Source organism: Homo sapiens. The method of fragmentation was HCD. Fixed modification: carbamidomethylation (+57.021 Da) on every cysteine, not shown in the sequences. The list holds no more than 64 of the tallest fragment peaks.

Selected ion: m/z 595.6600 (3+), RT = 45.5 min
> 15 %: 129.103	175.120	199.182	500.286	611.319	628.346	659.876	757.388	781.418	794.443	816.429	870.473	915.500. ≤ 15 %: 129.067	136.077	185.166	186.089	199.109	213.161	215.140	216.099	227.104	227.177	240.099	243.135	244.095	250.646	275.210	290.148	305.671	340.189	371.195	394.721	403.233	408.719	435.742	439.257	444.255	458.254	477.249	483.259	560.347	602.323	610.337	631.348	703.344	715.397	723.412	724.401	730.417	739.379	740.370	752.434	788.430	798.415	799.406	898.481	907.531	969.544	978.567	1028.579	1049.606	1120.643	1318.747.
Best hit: GQKYPELVLEQPLDR
Estimated confidence: high
Elemental formula: C80H129N21O25
Theoretical neutral mass: 1783.9468 Da
Intensity explained: 69%
Protein match: Protocadherin gamma-A5 (PCDHGA5, Q9Y5G8)
Location: 188-202
Organism: Homo sapiens
Assigned peaks:
500.286,y4
757.388,y6
870.473,y7
628.346,y5
816.429,b7
915.500,b8
175.120,y1
611.319,y5-17
250.646,y4^2
243.135,internal-EL
703.344,b6
477.249,b4
340.189,internal-PEL
136.077,imm Y
969.544,y8
458.254,b8^2
739.379,y6-18
227.104,internal-PE
408.719,b7^2
185.166,internal-LV-28
290.148,y2
483.259,y4-17
305.671,y5-18^2
215.140,internal-EL-28
610.337,y5-18
799.406,b7-17
403.233,y3
439.257,internal-PELV
186.089,b2
213.161,internal-LV
371.195,internal-LEQ
199.109,internal-PE-28
798.415,b7-18
435.742,y7^2
788.430,a7
898.481,b8-17
1028.579,b9